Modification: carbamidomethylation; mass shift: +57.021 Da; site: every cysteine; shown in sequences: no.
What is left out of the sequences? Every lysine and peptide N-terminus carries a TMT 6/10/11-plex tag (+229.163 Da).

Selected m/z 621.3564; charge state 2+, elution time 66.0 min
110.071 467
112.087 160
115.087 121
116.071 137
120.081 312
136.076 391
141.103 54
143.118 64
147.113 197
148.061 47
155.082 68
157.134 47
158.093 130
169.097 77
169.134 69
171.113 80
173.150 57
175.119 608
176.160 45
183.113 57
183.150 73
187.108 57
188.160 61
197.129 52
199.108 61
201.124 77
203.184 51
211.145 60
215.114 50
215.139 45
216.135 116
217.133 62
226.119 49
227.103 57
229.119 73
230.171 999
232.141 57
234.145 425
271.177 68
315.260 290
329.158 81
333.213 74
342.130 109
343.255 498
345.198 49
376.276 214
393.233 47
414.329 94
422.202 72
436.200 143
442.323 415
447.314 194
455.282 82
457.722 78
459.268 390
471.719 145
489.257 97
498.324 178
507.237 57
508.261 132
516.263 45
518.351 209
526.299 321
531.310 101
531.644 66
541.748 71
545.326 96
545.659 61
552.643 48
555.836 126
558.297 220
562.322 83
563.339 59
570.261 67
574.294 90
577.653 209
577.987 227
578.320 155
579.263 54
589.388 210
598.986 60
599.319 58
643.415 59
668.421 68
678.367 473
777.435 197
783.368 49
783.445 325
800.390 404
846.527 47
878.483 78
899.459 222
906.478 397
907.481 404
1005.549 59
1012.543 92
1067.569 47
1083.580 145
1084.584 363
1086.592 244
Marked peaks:
ion	m/z
y1	175.12
y2	232.14
y4	459.27
y5	574.29
y7	800.39
y8	899.46
b1	343.26
b2	442.32
b4	668.42
b5	783.45
y1-NH3	158.09
y2-NH3	215.11
y3-NH3	329.16
y7-NH3	783.37
a1	315.26
a2	414.33
int PED	342.13
immonium R-NH3	112.09
intact tag	230.17
Candidates, best first: {"IVPEDLNGR": "99%"}
Modified residues: only the fixed ones | Precursor error: +0.3 ppm | Intensity explained: 33% | Bonds covered: 6 of 8 | Precursor neutral mass: 1240.698 Da

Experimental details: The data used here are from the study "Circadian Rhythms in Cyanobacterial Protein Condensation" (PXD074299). Origin (species): Synechococcus elongatus PCC 7942 = FACHB-805. Experimental condition: strain: PCC 7942; time: dawn; extract: insoluble pellet fraction. Peptides were produced with trypsin as the protease. Spectra from Orbitrap Fusion Lumos, fragmentation method HCD.